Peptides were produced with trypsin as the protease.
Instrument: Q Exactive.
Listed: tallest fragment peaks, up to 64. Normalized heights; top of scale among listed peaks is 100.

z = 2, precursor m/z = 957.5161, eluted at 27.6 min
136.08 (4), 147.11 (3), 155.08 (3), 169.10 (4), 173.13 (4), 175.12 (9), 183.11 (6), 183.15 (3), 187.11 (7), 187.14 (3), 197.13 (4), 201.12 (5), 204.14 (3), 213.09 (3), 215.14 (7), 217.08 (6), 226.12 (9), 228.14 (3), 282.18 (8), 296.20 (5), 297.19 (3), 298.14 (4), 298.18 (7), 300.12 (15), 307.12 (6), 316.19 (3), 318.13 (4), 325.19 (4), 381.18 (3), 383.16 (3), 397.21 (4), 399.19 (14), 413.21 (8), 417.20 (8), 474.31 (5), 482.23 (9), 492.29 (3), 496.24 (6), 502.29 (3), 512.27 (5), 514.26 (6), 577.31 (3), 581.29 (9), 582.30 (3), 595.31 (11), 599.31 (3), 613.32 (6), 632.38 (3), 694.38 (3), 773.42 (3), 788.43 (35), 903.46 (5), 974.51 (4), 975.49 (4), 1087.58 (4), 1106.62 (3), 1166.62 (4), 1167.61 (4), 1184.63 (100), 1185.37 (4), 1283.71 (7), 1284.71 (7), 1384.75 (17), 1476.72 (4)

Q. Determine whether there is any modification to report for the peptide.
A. No, none to report.

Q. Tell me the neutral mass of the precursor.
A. From (m/z − 1.00728) × 2 we get 1913.018 Da.

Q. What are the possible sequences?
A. VSETITVPLADGQETVVR 99%

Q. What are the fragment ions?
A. 169.10 is b2-H2O; 173.13 is TV-CO internal; 175.12 is y1; 183.11 is TV-H2O internal; 187.11 is b2; 187.14 is TI-CO internal; 197.13 is VP internal; 201.12 is TV internal; 215.14 is TI internal; 217.08 is SE internal; 282.18 is PLA internal; 298.14 is b3-H2O; 298.18 is TVP internal; 300.12 is SET-H2O internal; 316.19 is TIT internal; 318.13 is SET internal; 399.19 is b4-H2O; 417.20 is b4; 474.31 is y4; 512.27 is b5-H2O; 613.32 is b6-H2O; 788.43 is y7; 903.46 is y8; 974.51 is y9; 1087.58 is y10; 1166.62 is y11-H2O; 1167.61 is y11-NH3; 1184.63 is y11; 1283.71 is y12; 1284.71 is y12 M+1; 1384.75 is y13